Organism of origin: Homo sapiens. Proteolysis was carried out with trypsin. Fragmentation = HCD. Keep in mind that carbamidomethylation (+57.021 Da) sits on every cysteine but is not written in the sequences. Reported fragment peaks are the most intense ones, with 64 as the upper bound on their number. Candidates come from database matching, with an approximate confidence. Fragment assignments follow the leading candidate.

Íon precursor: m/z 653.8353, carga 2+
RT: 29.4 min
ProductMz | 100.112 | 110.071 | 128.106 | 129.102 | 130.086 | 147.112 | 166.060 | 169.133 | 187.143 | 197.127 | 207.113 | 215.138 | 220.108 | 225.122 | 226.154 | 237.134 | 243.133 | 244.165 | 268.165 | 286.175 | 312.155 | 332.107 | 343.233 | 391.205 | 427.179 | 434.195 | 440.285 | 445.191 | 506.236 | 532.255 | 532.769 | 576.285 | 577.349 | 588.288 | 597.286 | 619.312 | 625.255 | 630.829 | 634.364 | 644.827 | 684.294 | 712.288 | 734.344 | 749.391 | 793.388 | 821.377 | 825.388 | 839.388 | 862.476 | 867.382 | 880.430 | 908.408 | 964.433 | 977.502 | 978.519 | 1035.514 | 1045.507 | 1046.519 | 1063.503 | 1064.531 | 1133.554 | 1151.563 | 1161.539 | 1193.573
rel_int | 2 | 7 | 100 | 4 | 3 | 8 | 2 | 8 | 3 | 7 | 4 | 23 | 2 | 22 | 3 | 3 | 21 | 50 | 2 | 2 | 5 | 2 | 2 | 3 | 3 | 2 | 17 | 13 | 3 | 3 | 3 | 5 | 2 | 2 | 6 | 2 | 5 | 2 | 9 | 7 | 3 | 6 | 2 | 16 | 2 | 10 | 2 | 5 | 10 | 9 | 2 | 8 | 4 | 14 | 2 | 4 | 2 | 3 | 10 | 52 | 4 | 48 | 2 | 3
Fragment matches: 147.112 = y1 +K | 244.165 = y2 +P | 343.233 = y3 +V | 440.285 = y4 +P | 577.349 = y5 +H | 634.364 = y6 +G | 749.391 = y7 +D | 862.476 = y8 +L | 977.502 = y9 +D | 1064.531 = y10 +S | 532.769 = y10^2 | 1151.563 = y11 +S | 576.285 = y11^2 | 243.133 = b2 +[+42.0106]-IS | 445.191 = b4 +SD | 867.382 = b8 | 434.195 = b8^2 | 964.433 = b9 +P | 1063.503 = b10 +V | 532.255 = b10^2 | 129.102 = y1-H2O | 130.086 = y1-NH3 | 226.154 = y2-H2O | 1046.519 = y10-H2O | 1133.554 = y11-H2O | 225.122 = b2-H2O | 312.155 = b3-H2O | 427.179 = b4-H2O | 128.106 = a1 | 215.138 = a2 | 839.388 = a8 | 1035.514 = a10 | 644.827 = parent-H2O^2 | 169.133 = int(PV-CO) | 197.127 = int(PV) | 391.205 = int(GHPV) | 110.071 = Imm-H
Call: [+42.0106]-ISSDLDGHPVPK
How sure: 0.99
PTMs: acetylation on the N-terminus
Elemental formula: C57H91N15O20
Monoisotopic mass: 1305.6565 Da
Matched intensity: 86%
Backbone bonds with an ion: 11 of 11
Source protein: Transketolase (TKT, P29401)
Position in protein: 103-114
Protein's organism: Homo sapiens
Order not fixed by the main ion series: none